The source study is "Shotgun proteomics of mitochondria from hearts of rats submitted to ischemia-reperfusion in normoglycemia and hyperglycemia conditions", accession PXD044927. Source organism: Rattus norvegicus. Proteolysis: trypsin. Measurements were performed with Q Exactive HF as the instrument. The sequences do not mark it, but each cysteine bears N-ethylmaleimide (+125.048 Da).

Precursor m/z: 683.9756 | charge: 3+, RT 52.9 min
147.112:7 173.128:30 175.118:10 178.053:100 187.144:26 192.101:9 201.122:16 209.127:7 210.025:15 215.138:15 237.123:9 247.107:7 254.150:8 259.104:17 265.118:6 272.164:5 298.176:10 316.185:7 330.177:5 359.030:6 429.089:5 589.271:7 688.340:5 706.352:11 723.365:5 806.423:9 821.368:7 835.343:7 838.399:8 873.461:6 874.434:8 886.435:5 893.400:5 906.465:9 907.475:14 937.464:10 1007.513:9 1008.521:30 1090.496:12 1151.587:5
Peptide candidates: {"YTVQDESHSEWVSCVR": "90%"}
Theoretical neutral mass: 2048.8898 Da
Error: +7.4 ppm
Intensity explained: 16%
Bonds covered: 6 of 15
Precursor neutral mass: 2048.905 Da
Peak labels:
mz,ion
175.118,y1
589.271,y4
688.340,y5
874.434,y6
1090.496,y8
893.400,y14 2+
265.118,b2
835.343,y13-NH3 2+
247.107,b2-H2O
237.123,a2
Probable co-eluting peptide: TLTIVDTGIGM(+15.99)TK (2+, m/z 683.37): y1 147.112, b2 215.138, b3 316.185, y7 723.365, y8 838.399, y9 937.464, y11 1151.587